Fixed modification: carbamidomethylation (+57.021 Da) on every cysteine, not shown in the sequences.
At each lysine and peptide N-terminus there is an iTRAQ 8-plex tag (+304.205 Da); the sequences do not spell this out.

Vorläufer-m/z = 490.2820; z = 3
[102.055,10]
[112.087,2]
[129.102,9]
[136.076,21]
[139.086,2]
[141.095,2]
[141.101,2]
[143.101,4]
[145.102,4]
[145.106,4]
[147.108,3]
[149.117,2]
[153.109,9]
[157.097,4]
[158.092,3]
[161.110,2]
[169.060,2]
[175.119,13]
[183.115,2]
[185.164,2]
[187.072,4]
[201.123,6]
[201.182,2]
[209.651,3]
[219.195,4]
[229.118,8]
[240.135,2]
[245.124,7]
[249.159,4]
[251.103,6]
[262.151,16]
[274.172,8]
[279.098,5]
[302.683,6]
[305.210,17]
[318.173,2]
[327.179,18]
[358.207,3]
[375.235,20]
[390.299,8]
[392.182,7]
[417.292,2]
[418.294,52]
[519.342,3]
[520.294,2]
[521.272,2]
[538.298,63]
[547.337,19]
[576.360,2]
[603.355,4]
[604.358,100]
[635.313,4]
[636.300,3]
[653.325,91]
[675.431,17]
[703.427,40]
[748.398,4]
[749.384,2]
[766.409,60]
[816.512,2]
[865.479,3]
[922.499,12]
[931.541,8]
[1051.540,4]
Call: IEGVLDYISR (prob. 99%)
PTMs: only the fixed ones; Precursor mass error: +0.1 ppm; Explained intensity: 87%; From protein: Vacuolar ATP synthase subunit D (PHATRDRAFT_51058, B7G360); Residues: 176-185; Neutral mass: 1467.824 Da; Stretches of unproven order: none
Fragment ions:
ion	m/z
imm. E	102.055
imm. R-NH3	112.087
int. GV-CO	129.102
imm. Y	136.076
int. GV	157.097
y1-NH3+	158.092
int. EG-H2O	169.060
y1+	175.119
int. EG	187.072
int. IS	201.123
int. LD	229.118
y2-NH3+	245.124
int. DY-CO	251.103
y2+	262.151
int. DY	279.098
intact tag	305.210
y3-NH3+	358.207
y3+	375.235
a1+	390.299
int. LDY	392.182
b1+	418.294
a2+	519.342
y4-NH3+	521.272
y4+	538.298
b2+	547.337
a3+	576.360
b3+	604.358
y5-H2O+	635.313
y5-NH3+	636.300
y5+	653.325
a4+	675.431
b4+	703.427
y6-H2O+	748.398
y6-NH3+	749.384
y6+	766.409
b5+	816.512
y7+	865.479
y8+	922.499
b6+	931.541
y9+	1051.540

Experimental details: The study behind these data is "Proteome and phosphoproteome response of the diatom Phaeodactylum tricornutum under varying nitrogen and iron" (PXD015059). Biological source: Phaeodactylum tricornutum. Experimental condition: material: cells. Proteolysis: trypsin. Acquisition was done on LTQ Orbitrap Velos.